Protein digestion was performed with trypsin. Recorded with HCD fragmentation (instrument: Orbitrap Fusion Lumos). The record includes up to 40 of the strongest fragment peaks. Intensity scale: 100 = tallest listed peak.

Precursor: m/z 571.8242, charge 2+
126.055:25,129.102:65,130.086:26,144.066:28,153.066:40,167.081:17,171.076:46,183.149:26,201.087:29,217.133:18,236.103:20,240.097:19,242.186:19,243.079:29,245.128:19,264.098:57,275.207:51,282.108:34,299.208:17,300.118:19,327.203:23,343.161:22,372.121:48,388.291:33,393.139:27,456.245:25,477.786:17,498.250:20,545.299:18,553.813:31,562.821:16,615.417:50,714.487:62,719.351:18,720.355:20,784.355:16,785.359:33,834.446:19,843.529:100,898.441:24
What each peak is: {"275.21": "y2+", "388.29": "y3+", "615.42": "y5+", "714.49": "y6+", "843.53": "y7+", "300.12": "b2+", "129.10": "y1-H2O+", "130.09": "y1-NH3+", "477.79": "y8-NH3++", "282.11": "b2-H2O+", "144.07": "a1+", "562.82": "precursor-H2O++", "327.20": "internal VNI", "343.16": "internal EVN", "456.25": "internal EVNI"}
What it could be:
#1 (+42.01)-EQEVNILKK, 75%
Observed mass: 1141.634 Da